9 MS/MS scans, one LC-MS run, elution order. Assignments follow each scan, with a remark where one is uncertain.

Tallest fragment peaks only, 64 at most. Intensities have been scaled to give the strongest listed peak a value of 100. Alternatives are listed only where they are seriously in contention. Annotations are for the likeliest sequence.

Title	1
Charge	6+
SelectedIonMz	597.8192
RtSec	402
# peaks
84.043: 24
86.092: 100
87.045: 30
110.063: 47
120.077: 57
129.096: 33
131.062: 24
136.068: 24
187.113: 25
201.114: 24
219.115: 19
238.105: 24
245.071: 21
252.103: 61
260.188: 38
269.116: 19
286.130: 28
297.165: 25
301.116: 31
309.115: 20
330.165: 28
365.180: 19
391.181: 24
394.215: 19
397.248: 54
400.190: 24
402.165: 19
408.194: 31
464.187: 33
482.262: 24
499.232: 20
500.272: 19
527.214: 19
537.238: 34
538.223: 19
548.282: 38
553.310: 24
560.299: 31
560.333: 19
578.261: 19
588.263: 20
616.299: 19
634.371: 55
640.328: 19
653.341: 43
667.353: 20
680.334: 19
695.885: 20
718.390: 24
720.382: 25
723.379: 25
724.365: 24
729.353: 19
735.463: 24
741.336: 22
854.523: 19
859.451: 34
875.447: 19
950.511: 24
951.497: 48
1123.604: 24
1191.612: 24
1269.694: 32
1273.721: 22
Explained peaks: {"y5": 723.379, "y7 +NL": 950.511, "y11^2": 667.353, "b4": 408.194, "b5 +E": 537.238, "b7 +FG": 741.336, "b10^2 +VRV": 548.282, "Imm-E-H2O": 84.043}
Best candidate: HNGVEFGVRVPLLINKFLSAGPNATNLYYHLK, probability 60%
Precursor neutral mass: 3580.872 Da

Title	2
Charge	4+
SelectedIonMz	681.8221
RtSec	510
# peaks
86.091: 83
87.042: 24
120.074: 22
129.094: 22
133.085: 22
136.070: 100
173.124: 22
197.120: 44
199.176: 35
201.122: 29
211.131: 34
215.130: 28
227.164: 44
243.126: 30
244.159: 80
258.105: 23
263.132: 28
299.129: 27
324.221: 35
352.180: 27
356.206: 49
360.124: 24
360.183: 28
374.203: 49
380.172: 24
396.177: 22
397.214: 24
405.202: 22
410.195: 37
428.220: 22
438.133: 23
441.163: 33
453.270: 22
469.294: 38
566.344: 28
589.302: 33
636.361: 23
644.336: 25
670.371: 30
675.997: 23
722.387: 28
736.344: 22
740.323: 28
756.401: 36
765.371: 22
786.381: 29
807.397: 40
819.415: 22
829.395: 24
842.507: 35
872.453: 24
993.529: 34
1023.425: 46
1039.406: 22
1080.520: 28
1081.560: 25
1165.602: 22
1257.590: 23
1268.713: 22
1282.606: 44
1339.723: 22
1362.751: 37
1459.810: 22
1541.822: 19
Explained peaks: {"y6": 786.381, "y8 +FF": 1080.520, "y10 +SD": 1282.606, "y15^2": 1023.425, "b4": 469.294, "b5 +P": 566.344, "b7 +IY": 842.507, "a2": 199.176}
Best candidate: ILELPIYYNC(cam)YSDFFNQHYPK, probability 90%
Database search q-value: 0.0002; Precursor neutral mass: 2723.259 Da

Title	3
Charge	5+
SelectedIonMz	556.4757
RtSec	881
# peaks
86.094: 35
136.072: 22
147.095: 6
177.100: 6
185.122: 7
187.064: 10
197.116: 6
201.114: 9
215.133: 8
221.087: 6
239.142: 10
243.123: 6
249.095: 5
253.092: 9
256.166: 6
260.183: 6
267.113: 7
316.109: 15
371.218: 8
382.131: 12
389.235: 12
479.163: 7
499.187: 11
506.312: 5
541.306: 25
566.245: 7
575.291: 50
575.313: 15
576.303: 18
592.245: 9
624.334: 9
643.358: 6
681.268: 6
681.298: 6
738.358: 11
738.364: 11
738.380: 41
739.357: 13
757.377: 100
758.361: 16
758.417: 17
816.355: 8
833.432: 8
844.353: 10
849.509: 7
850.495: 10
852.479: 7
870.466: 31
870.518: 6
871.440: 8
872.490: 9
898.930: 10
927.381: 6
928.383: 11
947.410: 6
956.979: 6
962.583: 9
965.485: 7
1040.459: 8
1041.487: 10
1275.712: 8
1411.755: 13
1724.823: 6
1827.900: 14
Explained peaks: {"y3 +ELK": 389.235, "y5 +GE": 575.313, "y6 +Y": 738.364, "y14": 1724.823, "b5": 541.306, "b7 +TD": 757.377, "b8 +L": 870.466, "b13": 1411.755, "y7-H2O": 833.432, "b6-H2O": 624.334, "Imm-L/I": 86.094}
Best candidate: VRLGDTDLIAEVEHDYTIYGEELK, probability 90%
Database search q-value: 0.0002; Taxon: Helicobacter pylori; Precursor neutral mass: 2777.342 Da

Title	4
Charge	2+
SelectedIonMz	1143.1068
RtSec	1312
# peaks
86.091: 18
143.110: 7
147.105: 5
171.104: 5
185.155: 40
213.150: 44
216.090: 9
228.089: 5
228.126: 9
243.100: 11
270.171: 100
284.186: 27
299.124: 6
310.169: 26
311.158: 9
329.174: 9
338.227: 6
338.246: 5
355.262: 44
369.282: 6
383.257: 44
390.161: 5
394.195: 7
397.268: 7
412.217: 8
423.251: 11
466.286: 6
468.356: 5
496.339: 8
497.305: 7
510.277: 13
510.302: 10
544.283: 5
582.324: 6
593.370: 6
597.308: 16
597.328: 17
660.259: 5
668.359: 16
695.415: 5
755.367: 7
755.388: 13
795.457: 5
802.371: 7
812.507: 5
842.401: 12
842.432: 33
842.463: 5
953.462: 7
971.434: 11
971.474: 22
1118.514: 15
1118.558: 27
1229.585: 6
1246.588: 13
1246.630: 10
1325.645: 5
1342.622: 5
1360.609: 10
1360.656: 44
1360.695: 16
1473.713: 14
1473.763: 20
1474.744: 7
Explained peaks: {"y4": 510.302, "y5 +S": 597.328, "y6 +A": 668.359, "y7 +S": 755.388, "y8 +S": 842.432, "y9 +E": 971.474, "y10 +F": 1118.558, "y11 +Q": 1246.588, "y9-H2O": 953.462, "y11-NH3": 1229.585}
Best candidate: TINIINTVLGQFESSASSLYK, probability 90%
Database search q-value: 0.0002; Precursor neutral mass: 2284.199 Da

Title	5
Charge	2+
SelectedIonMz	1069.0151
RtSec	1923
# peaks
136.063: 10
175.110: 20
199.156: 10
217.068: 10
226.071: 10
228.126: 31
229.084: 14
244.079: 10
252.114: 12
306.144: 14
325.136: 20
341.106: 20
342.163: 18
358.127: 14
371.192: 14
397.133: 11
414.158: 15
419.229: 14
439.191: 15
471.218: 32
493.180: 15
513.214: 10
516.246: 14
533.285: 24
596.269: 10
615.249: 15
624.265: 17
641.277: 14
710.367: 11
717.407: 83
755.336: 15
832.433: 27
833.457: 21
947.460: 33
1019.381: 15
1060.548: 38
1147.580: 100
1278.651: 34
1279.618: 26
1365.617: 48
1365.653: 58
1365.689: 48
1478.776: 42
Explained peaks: {"y4": 533.285, "y6 +AI": 717.407, "y7 +D": 832.433, "y8 +D": 947.460, "y9 +I": 1060.548, "y10 +S": 1147.580, "y12 +SM": 1365.653, "b4": 471.218}
Best candidate: INNESTLSMSIDDAINLMR, probability 90%
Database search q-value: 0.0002; Precursor neutral mass: 2136.016 Da

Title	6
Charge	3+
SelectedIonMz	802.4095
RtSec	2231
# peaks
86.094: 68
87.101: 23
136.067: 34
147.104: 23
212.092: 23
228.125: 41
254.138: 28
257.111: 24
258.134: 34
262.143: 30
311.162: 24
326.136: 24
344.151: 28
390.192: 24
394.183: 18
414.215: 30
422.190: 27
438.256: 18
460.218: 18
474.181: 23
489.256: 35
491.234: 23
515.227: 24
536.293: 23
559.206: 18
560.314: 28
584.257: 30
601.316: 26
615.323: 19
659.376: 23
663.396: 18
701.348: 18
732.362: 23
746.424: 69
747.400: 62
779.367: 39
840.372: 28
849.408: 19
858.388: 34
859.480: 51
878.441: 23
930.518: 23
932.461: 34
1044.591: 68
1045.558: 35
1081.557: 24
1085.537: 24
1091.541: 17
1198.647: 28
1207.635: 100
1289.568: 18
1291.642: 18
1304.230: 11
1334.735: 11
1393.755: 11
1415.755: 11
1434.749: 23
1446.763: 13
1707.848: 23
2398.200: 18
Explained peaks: {"y3 +NEK": 390.192, "y4 +V": 489.256, "y5 +A": 560.314, "y6 +V": 659.376, "y8 +LS": 859.480, "y9 +A": 930.518, "y11 +YN": 1207.635, "y13 +NL": 1434.749, "b4": 344.151, "b10": 858.388, "b12 +LN": 1085.537, "b10-H2O": 840.372, "Imm-L/I": 86.094}
Best candidate: NAASLSADGALNLYNALSVAVNEK, probability 90%
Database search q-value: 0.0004; Precursor neutral mass: 2404.207 Da

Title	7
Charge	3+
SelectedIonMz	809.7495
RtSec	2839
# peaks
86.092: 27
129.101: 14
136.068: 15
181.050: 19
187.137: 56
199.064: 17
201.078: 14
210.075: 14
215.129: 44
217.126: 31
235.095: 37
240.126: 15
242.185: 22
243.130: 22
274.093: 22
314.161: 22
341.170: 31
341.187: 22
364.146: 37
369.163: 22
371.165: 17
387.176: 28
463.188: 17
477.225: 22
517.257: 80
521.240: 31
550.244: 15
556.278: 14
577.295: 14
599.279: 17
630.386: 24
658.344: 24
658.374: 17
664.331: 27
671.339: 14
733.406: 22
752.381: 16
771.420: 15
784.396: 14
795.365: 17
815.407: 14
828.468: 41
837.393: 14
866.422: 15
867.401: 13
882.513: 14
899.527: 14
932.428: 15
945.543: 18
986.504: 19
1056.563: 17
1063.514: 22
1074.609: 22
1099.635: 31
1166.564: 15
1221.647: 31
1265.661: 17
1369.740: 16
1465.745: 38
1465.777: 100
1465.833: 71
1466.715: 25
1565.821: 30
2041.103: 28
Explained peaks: {"y5": 630.386, "y8 +SVE": 945.543, "y10 +FE": 1221.647, "y12 +PF": 1465.777, "y17": 2041.103, "b5": 550.244, "y9-H2O": 1056.563}
Best candidate: ESGIYAEIVPFFESVENIQKK, probability 90%
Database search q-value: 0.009; Taxon: Helicobacter pylori; Precursor neutral mass: 2426.227 Da

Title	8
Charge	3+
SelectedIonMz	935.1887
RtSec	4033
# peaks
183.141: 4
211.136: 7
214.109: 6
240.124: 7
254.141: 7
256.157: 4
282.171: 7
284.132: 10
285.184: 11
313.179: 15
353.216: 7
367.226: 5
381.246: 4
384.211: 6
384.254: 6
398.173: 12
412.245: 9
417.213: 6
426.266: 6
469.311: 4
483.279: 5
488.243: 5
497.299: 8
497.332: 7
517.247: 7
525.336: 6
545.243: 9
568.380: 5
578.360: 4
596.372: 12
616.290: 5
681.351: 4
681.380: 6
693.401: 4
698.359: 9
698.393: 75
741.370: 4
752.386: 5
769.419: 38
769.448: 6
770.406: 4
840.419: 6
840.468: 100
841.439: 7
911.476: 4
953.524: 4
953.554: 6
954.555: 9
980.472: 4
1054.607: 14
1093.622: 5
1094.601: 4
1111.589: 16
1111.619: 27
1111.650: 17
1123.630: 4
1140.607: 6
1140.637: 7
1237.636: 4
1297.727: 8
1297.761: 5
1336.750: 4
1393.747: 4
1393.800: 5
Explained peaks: {"y4": 417.213, "y7 +PLA": 698.393, "y8 +A": 769.419, "y9 +A": 840.468, "y10 +I": 953.554, "y11 +T": 1054.607, "y12 +G": 1111.619, "y14 +SV": 1297.727, "b6": 525.336, "b7 +A": 596.372, "b11": 1140.607, "b13 +PV": 1336.750, "b14 +G": 1393.747, "y7-NH3": 681.380, "y12-H2O": 1093.622, "y12-NH3": 1094.601, "y15-NH3": 1393.800, "b7-H2O": 578.360, "a7": 568.380, "internal IAAP": 353.216, "internal VIAP": 381.246, "internal PWNFPV": 741.370}
Best candidate: GVGVVIAPWNFPVGISVGTIAAPLAAGNR, probability 90%
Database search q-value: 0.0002; Precursor neutral mass: 2802.544 Da

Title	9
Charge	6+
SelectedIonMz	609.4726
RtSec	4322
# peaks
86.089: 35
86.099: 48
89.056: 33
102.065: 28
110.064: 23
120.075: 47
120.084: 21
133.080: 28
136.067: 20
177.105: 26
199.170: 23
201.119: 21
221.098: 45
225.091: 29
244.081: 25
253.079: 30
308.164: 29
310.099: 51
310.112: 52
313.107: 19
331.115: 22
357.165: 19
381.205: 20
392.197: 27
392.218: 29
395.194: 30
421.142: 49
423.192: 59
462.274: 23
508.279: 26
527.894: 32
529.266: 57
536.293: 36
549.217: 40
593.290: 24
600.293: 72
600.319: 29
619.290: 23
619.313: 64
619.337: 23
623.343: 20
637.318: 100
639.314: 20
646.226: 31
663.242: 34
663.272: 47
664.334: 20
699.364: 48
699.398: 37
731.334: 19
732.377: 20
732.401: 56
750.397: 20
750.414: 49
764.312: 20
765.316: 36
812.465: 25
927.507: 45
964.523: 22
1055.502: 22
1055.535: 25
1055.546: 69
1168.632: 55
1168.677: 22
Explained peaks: {"y4": 392.218, "y5 +H": 529.266, "y6 +A": 600.319, "y8 +IV": 812.465, "y9 +D": 927.507, "y11 +GA": 1055.546, "y12 +L": 1168.632, "b3 +DHG": 310.112, "b4 +L": 423.192, "b5 +L": 536.293, "b6 +T": 637.318, "b7 +I": 750.414, "b9 +VD": 964.523, "b13^2": 699.364, "b6-H2O": 619.313, "b7-H2O": 732.401, "internal PYC(cam)Q": 549.217, "Imm-L/I": 86.099}
Best candidate: DHGLLTIVDNTFATPYC(cam)QNPLLLGADIVAHSGTK, probability 90%
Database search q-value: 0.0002; Precursor neutral mass: 3650.792 Da

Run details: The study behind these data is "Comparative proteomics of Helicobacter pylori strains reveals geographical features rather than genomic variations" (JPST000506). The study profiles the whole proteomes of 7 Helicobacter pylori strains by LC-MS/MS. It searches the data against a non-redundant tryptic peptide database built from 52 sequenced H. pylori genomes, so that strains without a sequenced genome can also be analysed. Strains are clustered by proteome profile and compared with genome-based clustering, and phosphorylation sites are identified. Proteolytic enzyme: trypsin.